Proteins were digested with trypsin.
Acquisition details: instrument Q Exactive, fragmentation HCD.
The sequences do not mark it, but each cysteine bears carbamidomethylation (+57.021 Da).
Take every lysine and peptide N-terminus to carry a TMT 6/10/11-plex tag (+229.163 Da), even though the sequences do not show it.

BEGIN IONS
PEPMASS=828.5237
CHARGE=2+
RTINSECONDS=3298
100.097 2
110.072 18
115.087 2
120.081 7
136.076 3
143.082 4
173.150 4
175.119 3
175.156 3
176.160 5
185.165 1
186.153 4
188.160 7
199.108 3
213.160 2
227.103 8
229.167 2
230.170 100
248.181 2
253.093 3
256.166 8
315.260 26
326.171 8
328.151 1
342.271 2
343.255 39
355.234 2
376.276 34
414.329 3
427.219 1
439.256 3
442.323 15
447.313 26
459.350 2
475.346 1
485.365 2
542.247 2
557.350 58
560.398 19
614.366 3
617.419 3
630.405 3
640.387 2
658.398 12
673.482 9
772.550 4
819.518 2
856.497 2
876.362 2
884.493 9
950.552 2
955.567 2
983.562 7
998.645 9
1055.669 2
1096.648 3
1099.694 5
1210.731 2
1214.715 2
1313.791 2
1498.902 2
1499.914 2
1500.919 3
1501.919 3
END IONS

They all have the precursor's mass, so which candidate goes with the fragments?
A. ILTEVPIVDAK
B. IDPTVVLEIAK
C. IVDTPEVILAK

Answer: C
Matching b and y ions: 4 for A, 6 for B and 16 for C.

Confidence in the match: 99%
Ions assigned: {"185.165": "internal VI-CO", "199.108": "internal TP", "213.160": "internal VI", "227.103": "internal PE", "230.170": "intact tag", "315.260": "a(1)", "326.171": "internal PEV", "328.151": "internal TPE", "343.255": "b(1)", "376.276": "y(1)", "414.329": "a(2)", "427.219": "internal TPEV", "439.256": "internal PEVI", "442.323": "b(2)", "447.313": "y(2)", "557.350": "b(3)", "560.398": "y(3)", "630.405": "a(4)", "640.387": "b(4)-H2O", "658.398": "b(4)", "673.482": "y(4)", "772.550": "y(5)", "819.518": "parent-H2O^2+", "856.497": "a(6)", "884.493": "b(6)", "955.567": "a(7)", "983.562": "b(7)", "998.645": "y(7)", "1096.648": "b(8)", "1099.694": "y(8)", "1214.715": "y(9)", "1313.791": "y(10)"}